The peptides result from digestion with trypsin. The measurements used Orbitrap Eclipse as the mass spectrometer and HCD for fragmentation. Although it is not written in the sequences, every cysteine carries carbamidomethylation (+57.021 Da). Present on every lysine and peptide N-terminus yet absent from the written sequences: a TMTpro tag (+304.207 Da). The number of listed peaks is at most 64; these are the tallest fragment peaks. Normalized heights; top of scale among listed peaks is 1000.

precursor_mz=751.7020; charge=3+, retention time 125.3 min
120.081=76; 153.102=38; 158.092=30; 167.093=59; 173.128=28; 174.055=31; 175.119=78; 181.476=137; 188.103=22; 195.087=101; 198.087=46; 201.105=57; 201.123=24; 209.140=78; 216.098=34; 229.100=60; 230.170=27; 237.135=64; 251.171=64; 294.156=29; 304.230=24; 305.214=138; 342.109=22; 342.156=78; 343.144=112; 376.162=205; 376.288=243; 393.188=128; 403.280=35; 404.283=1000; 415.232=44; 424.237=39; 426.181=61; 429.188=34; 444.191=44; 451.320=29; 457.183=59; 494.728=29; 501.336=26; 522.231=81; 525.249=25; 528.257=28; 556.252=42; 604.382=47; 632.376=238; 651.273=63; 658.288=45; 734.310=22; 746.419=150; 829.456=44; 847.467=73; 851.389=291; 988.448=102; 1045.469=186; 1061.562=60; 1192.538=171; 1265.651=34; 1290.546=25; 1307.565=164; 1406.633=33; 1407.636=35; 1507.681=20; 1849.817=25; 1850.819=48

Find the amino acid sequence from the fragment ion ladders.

The 3+ precursor ion, m/z 751.7020, has neutral mass 2252.084 Da.

y-ion ladder, read starting at the C-terminus, from H2O plus a proton (19.018):
y1 175.119: +156.101 = R
y? 393.188: +218.069 = a gap that may be A + M(+15.99), or M + S (this step gives no order)
y? 522.231: +129.043 = E
y? 651.273: +129.042 = E
y? 851.389: +200.116 = a gap that may be L/I + S, or T + V (this step gives no order)
y? 988.448: +137.059 = H
y? 1045.469: +57.021 = G
y? 1192.538: +147.069 = F
y? 1307.565: +115.027 = D
y? 1406.633: +99.068 = V
y? 1507.681: +101.048 = T
y? 1849.817: +342.136 = a gap of unknown composition
Difference between MH+ and the last y ion: 403.27 = V with the terminal +304.21

b ions, from the N-terminus, starting at a proton (1.007):
b1 404.283: +403.276 = V with the terminal +304.21
b2 501.336: +97.053 = P
b3 632.376: +131.040 = M
b4 746.419: +114.043 = N
b5 847.467: +101.048 = T
b7 1061.562: +214.095 = a gap that may be D + V (this step gives no order)
b9 1265.651: +204.089 = a gap that may be F + G (this step gives no order)

The steps fix VPMNTVDFGH[200.116 Da]EE[218.069 Da]R, where a mass stands for residues that they leave open.

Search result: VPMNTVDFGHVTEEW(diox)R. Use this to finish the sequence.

VT accounts for the 200.116 gap (calc. 200.116).
W(diox) accounts for the 218.069 gap (calc. 218.069).
Total: 2252.086 Da calculated, 2252.084 Da from the precursor.

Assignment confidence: 0.90
Peak labels: 404.283 (b1) | 851.389 (y6) | 376.288 (a1) | 632.376 (b3) | 376.162 (y2-NH3) | 1045.469 (y8) | 1192.538 (y9) | 1307.565 (y10) | 746.419 (b4) | 305.214 (tag ion) | 393.188 (y2) | 343.144 (int. PMN) | 988.448 (y7) | 195.087 (int. GH) | 522.231 (y3) | 175.119 (y1) | 342.156 (int. FGH) | 209.140 (int. HV-CO) | 120.081 (immonium F) | 847.467 (b5) | 237.135 (int. HV) | 651.273 (y4) | 1061.562 (b7) | 229.100 (int. PM) | 457.183 (int. DFGH) | 167.093 (int. GH-CO) | 201.105 (int. PM-CO) | 1850.819 (y15 isotope) | 604.382 (a3) | 198.087 (int. NT-H2O) | 658.288 (int. PMNTVD) | 444.191 (int. PMNT) | 829.456 (b5-H2O) | 1407.636 (y11 isotope) | 1265.651 (b9) | 216.098 (int. NT) | 1406.633 (y11) | 158.092 (y1-NH3) | 494.728 (y7^2) | 294.156 (int. GHV) | 173.128 (int. TV-CO) | 501.336 (b2) | 1849.817 (y15) | 1290.546 (y10-NH3) | 201.123 (int. TV) | 188.103 (int. NT-CO) | 734.310 (y5-H2O) | 1507.681 (y12)